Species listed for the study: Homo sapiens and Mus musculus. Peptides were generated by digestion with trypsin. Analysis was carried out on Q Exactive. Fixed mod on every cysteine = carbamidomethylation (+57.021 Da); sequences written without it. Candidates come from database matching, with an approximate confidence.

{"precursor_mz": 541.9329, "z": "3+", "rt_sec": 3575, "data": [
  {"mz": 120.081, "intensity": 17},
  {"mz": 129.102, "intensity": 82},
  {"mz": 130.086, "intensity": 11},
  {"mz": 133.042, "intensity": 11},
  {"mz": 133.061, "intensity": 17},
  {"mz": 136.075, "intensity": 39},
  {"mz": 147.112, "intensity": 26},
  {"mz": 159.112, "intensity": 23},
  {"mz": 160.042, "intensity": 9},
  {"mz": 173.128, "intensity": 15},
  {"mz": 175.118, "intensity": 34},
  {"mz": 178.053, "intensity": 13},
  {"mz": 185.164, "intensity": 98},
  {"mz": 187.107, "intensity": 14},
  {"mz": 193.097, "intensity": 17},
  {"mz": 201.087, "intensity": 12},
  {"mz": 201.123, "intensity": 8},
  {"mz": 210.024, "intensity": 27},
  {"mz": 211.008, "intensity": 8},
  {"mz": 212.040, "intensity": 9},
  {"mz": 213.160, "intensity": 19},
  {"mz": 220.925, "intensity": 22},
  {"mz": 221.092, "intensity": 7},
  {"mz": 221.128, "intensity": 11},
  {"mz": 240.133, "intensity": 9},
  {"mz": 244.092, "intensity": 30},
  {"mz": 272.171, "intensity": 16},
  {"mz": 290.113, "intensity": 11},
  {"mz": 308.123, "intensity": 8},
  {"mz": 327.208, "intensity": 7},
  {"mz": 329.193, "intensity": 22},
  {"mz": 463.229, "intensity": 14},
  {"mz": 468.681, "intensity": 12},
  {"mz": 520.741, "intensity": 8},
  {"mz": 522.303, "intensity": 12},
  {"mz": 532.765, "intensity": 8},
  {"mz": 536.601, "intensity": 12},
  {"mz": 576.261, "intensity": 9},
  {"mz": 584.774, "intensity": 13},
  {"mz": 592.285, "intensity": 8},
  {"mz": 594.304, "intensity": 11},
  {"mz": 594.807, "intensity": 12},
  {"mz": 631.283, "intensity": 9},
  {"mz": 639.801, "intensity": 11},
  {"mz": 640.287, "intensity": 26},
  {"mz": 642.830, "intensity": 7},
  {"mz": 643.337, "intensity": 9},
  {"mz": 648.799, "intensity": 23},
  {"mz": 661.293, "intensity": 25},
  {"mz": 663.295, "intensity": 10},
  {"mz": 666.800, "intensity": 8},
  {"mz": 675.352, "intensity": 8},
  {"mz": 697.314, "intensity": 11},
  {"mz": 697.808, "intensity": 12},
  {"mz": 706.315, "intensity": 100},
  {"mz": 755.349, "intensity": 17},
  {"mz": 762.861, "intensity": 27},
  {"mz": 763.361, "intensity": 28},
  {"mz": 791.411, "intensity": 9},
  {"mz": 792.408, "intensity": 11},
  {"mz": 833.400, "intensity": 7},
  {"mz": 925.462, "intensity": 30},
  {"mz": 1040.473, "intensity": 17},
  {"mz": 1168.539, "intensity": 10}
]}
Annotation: 147.112 y1 +K, 592.285 y4 +RCE, 755.349 y5 +Y, 925.462 y7 +GL, 463.229 y7++, 1040.473 y8 +N[+0.9840], 520.741 y8++, 1168.539 y9 +Q, 584.774 y9++, 648.799 y10++ +Q, 706.315 y11++ +D, 762.861 y12++ +I, 213.160 b2 +VI, 594.807 b10++, 129.102 y1-H2O, 130.086 y1-NH3, 576.261 y9-NH3++, 639.801 y10-H2O++, 640.287 y10-NH3++, 697.314 y11-H2O++, 697.808 y11-NH3++, 185.164 a2, 244.092 internal DQ, 133.042 imm. C(cam), 136.075 imm. Y, 763.361 y12++ M+1
Peptide call: VIDQQN[+0.9840]GLYRCEK
Est. probability: 99%
Molecular formula: C68H110N20O24S; Precursor error: +2.8 ppm; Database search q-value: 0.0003; Order not shown by the fragments: G7-L8, C11-E12